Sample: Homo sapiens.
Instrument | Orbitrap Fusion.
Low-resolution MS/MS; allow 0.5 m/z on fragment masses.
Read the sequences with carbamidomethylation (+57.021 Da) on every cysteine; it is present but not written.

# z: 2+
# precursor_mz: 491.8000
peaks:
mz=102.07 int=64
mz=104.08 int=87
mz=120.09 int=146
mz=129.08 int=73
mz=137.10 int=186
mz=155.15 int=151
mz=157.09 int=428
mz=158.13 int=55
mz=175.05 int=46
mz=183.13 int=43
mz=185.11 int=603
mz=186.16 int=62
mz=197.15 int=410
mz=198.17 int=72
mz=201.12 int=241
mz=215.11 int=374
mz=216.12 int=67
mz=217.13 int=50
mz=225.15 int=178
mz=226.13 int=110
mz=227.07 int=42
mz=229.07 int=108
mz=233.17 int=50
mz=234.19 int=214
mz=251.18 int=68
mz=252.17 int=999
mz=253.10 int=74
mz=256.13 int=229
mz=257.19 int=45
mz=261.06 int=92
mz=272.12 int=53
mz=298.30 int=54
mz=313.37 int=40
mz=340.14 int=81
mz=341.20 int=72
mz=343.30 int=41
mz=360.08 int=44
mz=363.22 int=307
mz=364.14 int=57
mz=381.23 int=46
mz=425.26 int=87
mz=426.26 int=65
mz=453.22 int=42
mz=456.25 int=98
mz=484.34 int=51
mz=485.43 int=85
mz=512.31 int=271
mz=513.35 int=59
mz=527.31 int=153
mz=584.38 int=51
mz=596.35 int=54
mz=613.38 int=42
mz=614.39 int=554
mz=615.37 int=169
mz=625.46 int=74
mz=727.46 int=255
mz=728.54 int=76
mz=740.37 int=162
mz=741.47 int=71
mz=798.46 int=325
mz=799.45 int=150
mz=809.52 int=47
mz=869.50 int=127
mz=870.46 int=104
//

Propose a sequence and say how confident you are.
LAALSASLAR[Label:13C(6)15N(4)] [99%]

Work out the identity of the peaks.
m/z 614.39: y6
m/z 798.46: y8
m/z 869.50: y9
m/z 157.09: a2
m/z 185.11: y1 or b2
m/z 256.13: y2 or b3
m/z 456.25: y4 or b5
m/z 527.31: y5 or b6
m/z 727.46: y7 or b8
m/z 615.37: y6 M+1
m/z 799.45: y8 M+1

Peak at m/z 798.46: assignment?
Ion: y8. m/z: 798.46. Corresponds to the last 8 residues (ALSASLAR), charge 1+.

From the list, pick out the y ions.
y6, y8 and y9.